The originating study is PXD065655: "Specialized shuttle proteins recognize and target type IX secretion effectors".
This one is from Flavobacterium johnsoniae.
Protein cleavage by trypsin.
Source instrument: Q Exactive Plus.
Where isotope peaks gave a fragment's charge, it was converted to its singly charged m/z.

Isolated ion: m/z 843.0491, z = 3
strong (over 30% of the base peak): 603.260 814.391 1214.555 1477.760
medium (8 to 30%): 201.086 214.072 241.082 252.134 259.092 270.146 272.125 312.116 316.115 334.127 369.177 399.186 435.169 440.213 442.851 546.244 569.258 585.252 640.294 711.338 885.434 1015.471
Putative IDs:
- GAEKEVEAAEEAPAAEAEAAPATE[Carbamidomethyl]E	20%
- GAEKEVEAAEEAPAAEAEAAPATEE[Carbamidomethyl]	20%
Positional isomers that this scan does not fully resolve.
Neutral mass: 2526.125 Da
Fragment assignments under the best match: 201.09 internal AE; 241.08 internal EE-H2O; 252.13 internal PAT-H2O; 259.09 internal EE; 270.15 internal PAT; 272.13 internal EAA; 316.12 y2-H2O; 334.13 y2; 369.18 b4-NH3; 399.19 b8-NH3²⁺; 435.17 y3; 440.21 internal PAAEA; 569.26 internal PAAEAE; 585.25 y5-H2O; 603.26 y5; 814.39 b8; 885.43 b9; 1214.56 b12